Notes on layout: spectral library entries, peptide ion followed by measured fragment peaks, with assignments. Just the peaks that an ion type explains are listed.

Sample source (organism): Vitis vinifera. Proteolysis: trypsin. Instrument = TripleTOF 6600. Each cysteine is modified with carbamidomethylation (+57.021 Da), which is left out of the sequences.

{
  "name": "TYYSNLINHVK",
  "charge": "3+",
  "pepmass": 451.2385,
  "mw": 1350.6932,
  "MZ": [136.075, 147.112, 202.078, 223.108, 237.124, 246.188, 247.111, 251.101, 252.106, 265.118, 315.169, 347.139, 365.150, 383.243, 419.252, 428.179, 462.765, 464.257, 478.235, 480.262, 497.284, 535.296, 535.786, 544.301, 593.335, 610.366, 611.243, 617.329, 625.831, 626.323, 723.460, 742.326, 820.481, 837.493, 838.484, 907.516, 924.519],
  "RelativeIntensity": [46, 5, 4, 5, 100, 2, 1, 5, 6, 16, 2, 2, 6, 6, 7, 2, 11, 3, 4, 3, 19, 3, 4, 48, 2, 21, 3, 3, 14, 3, 7, 3, 2, 10, 3, 4, 12],
  "ion": ["Imm-Y", "y(1)", "SN internal", "YS-CO internal", "a(2)", "y(2)", "b(2)-H2O", "YS internal", "NH internal", "b(2)", "SNL internal", "YSN-H2O internal", "YSN internal", "y(3)", "y(7)^2", "b(3)", "y(8)^2", "INHV internal", "YSNL internal", "y(4)-NH3", "y(4)", "y(9)-H2O^2", "y(9)-NH3^2", "y(9)^2", "y(5)-NH3", "y(5)", "b(5)-H2O", "y(10)-NH3^2", "y(10)^2", "y(10)^2 iso1", "y(6)", "b(6)", "y(7)-NH3", "y(7)", "y(7) iso1", "y(8)-NH3", "y(8)"]
}
Est. probability: 0.99